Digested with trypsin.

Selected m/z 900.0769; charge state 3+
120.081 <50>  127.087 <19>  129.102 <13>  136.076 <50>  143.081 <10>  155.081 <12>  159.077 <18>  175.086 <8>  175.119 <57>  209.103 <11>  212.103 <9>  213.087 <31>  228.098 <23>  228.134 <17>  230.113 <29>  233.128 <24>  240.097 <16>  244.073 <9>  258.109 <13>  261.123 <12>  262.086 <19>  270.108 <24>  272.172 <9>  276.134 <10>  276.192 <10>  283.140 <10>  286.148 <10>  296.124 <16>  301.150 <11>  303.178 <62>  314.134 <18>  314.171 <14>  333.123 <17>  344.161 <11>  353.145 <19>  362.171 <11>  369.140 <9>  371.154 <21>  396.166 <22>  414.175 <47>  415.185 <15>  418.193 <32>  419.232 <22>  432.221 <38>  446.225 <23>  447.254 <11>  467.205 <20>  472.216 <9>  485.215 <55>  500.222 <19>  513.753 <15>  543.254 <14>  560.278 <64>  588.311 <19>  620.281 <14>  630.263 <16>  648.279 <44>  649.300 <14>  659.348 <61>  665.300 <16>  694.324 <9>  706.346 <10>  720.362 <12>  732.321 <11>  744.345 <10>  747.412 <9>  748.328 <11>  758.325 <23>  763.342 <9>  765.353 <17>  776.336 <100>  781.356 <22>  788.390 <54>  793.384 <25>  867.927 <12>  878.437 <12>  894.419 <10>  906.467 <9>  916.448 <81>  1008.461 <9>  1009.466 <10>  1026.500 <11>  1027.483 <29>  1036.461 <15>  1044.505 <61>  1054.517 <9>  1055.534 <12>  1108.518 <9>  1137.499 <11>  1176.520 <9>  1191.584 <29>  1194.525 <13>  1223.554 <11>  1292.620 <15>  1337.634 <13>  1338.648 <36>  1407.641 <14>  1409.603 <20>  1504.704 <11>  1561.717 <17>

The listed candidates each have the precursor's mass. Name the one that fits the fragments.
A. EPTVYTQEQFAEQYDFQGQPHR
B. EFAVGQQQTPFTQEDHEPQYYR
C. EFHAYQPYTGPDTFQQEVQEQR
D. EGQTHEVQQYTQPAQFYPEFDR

Chosen: C (EFHAYQPYTGPDTFQQEVQEQR). b and y ions matched to peaks: 2 for A, 1 for B, 20 for C and 2 for D.

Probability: 0.99
Ions assigned: 776.336 (b6), 916.448 (y7), 560.278 (y4), 303.178 (y2), 1044.505 (y8), 659.348 (y5), 175.119 (y1), 485.215 (b4), 788.390 (y6), 136.076 (Imm-Y), 120.081 (Imm-F), 414.175 (b3), 648.279 (b5), 432.221 (y3), 213.087 (PD internal), 1191.584 (y9), 1027.483 (y8-NH3), 230.113 (QE-CO internal), 270.108 (GPD internal), 233.128 (PY-CO internal), 758.325 (b6-H2O), 396.166 (b3-H2O), 371.154 (TGPD internal), 467.205 (b4-H2O), 127.087 (GP-CO internal), 500.222 (HAYQ internal), 159.077 (TG internal), 314.134 (PDT internal), 1561.717 (y13), 228.134 (VQ internal), 296.124 (PDT-H2O internal), 630.263 (b5-H2O), 240.097 (QE-H2O internal), 1036.461 (b8), 513.753 (y8-H2O++), 1292.620 (y10), 1407.641 (y11), 620.281 (a5), 543.254 (y4-NH3), 258.109 (QE internal), 1194.525 (b10), 261.123 (PY internal), 155.081 (GP internal), 1026.500 (y8-H2O), 209.103 (HA internal), 1137.499 (b9), 1504.704 (y12), 344.161 (PYT-H2O internal), 362.171 (PYT internal), 1009.466 (a8 13C), 744.345 (y12-NH3++), 286.148 (y2-NH3), 276.134 (FQ internal), 1176.520 (b10-H2O), 1008.461 (a8)